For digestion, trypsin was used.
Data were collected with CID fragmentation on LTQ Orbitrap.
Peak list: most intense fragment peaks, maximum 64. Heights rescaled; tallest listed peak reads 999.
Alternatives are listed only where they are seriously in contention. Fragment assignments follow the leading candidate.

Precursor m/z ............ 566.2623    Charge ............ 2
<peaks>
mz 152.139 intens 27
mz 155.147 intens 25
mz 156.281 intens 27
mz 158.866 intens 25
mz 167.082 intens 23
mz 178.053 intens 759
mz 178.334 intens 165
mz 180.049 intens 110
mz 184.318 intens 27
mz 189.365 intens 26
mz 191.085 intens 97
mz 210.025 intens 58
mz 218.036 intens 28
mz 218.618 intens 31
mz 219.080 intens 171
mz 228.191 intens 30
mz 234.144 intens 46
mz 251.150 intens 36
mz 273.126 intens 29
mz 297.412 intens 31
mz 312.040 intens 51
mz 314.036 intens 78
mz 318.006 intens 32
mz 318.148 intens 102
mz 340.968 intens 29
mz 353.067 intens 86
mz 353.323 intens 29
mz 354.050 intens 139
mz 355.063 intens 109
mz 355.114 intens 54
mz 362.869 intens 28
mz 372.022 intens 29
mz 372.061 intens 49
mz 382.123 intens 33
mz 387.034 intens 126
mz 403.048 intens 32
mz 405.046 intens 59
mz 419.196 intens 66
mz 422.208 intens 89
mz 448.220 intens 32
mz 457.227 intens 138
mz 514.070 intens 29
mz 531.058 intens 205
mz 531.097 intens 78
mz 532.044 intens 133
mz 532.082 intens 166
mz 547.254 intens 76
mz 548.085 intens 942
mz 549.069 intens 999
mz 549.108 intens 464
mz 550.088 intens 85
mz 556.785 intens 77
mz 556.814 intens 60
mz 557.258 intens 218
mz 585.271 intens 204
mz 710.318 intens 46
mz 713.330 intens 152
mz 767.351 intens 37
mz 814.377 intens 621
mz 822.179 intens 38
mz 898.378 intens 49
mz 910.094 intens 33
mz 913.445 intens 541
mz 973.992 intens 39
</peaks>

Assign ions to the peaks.
y2 +SK = 234.144; y4 +GM = 422.208; y5 +Y = 585.271; y6 +Q = 713.330; y7 +T = 814.377; y8 +V = 913.445; y8++ = 457.227; b2 +SM = 219.080; b3 +V = 318.148; b4 +T = 419.196; b5 +Q = 547.254; b6 +Y = 710.318; b8 +GM = 898.378; y8-H2O++ = 448.220; a2 = 191.085; precursor-H2O++ = 557.258

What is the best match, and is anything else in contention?
SMVTQYGMSK, 99%

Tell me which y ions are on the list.
y2, y4, y5, y6, y7 and y8.